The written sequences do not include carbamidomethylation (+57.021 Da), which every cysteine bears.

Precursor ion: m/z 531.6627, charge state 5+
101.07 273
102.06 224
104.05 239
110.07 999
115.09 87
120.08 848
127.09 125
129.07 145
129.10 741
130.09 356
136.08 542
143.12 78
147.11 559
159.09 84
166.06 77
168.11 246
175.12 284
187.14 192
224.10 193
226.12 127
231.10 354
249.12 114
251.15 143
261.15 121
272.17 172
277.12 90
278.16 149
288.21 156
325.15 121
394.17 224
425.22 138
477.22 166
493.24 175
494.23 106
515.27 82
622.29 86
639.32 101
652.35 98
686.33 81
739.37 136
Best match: QQLQTTRQELSHALYQHDAACR
Assignment confidence: weak, 60%
Fragment matches:
* 175.12 = y1 +R
* 477.22 = y4 +AAC
* 101.07 = a1
* 102.06 = imm(E)
* 110.07 = imm(H)
* 136.08 = imm(Y)

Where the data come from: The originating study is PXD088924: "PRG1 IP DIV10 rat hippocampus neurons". Organism of origin: Rattus norvegicus. The protease used was trypsin. Data acquired on Q Exactive HF-X. Multiply charged fragments may be listed at their singly charged m/z, since the data were charge-deconvoluted.